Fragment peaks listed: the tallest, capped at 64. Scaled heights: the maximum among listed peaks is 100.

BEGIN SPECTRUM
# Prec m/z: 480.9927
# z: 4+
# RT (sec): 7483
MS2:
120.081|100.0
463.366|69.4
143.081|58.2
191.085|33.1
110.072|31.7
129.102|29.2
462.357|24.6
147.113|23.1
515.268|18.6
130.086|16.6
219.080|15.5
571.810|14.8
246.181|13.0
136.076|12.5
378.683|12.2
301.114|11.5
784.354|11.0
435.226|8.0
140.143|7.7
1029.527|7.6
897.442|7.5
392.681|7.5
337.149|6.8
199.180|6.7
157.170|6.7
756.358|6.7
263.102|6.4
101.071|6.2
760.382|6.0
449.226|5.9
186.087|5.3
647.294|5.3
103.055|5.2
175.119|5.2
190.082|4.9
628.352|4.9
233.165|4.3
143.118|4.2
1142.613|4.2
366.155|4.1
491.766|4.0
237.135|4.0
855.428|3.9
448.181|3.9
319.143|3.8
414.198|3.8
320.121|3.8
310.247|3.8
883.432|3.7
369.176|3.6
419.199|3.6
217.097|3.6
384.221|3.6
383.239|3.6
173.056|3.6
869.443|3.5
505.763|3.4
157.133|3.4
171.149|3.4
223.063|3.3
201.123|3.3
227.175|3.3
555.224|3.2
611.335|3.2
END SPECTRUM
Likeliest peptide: SMFN[+0.9840]GQLLFDRPMHVK
Probability: 90%
Lower-ranked matches: SMFNGQ[+0.9840]LLFDRPMHVK 10%
Localization is not certain.
Elemental formula: C86H133N23O23S2
Theoretical neutral mass: 1919.9386 Da
Intensity explained: 54%
Protein match: Heterogeneous nuclear ribonucleoprotein M (HNRNPM, P52272)
Residues: 262-277
Protein's organism: Homo sapiens
Precursor neutral mass: 1919.942 Da
Stretches of unproven order: S1-M2, F3-Q6, F9-D10, P12-M13
Peaks accounted for for the first candidate: 101.071 [imm. Q], 110.072 [imm. H], 120.081 [imm. F], 129.102 [y1-H2O], 130.086 [y1-NH3], 147.113 [y1], 173.056 [int(N[+0.9840]G)], 186.087 [int(GQ)], 191.085 [a2], 199.180 [int(LL-CO)], 219.080 [b2], 227.175 [int(LL)], 237.135 [int(HV)], 246.181 [y2], 263.102 [int(FN[+0.9840])], 301.114 [int(N[+0.9840]GQ)], 320.121 [int(FN[+0.9840]G)], 383.239 [y3], 384.221 [y6²⁺], 414.198 [int(N[+0.9840]GQL)], 448.181 [int(FN[+0.9840]GQ)], 515.268 [y8²⁺], 571.810 [y9²⁺], 611.335 [y5], 628.352 [y10²⁺], 647.294 [b11-NH3²⁺], 1029.527 [y8], 1142.613 [y9]

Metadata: Source species: Homo sapiens. Experimental condition: material: peripheral blood mononuclear cells; treatment: untreated control; extract: nuclear proteins; method: Q Exactive LC-MS/MS. The technique used to fragment the peptides was HCD.